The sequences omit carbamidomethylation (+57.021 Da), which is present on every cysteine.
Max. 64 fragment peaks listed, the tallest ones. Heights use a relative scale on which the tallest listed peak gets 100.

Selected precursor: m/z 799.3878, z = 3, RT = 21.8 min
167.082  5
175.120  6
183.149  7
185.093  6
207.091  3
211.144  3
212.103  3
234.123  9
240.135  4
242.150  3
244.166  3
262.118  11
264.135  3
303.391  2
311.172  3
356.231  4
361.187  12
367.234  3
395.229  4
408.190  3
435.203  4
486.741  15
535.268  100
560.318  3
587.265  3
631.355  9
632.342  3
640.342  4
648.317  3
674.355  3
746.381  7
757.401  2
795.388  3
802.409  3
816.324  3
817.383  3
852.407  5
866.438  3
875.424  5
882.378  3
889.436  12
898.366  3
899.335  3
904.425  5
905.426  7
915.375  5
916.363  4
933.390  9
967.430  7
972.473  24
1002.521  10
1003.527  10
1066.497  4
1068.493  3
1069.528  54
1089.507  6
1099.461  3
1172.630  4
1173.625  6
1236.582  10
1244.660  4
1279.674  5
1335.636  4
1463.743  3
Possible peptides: {"ALQNCCSVPSPLPPEDAGTGGLR": "90%"}
Modified residues: only the fixed ones
Formula: C99H162N30O35S2
Calculated monoisotopic mass: 2395.1260 Da
Intensity explained: 59%
Cleavages seen: 10 of 22
Neutral mass: 2395.142 Da
Annotation:
* 175.120 = y1
* 560.318 = y6
* 631.355 = y7
* 746.381 = y8
* 875.424 = y9
* 972.473 = y10
* 486.741 = y10++
* 1069.528 = y11
* 535.268 = y11++
* 1279.674 = y13
* 640.342 = y13++
* 1463.743 = y15
* 587.265 = b5
* 933.390 = b8
* 816.324 = b7-H2O
* 915.375 = b8-H2O
* 916.363 = b8-NH3
* 1099.461 = b10-H2O
* 167.082 = internal-PS-H2O
* 183.149 = internal-PL-CO
* 185.093 = internal-PS
* 211.144 = internal-PL
* 242.150 = internal-LQ
* 395.229 = internal-PSPL

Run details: The sample was sourced from Homo sapiens. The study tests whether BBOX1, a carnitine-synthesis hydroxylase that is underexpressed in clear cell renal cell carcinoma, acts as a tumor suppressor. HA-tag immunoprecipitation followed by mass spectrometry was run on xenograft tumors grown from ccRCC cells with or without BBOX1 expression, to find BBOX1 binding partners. Experimental condition: material: cell-derived xenograft tumor; extract: HA-agarose immunoprecipitate, tryptic digest. Digestion protease: trypsin. Data were collected with HCD fragmentation on Q Exactive HF.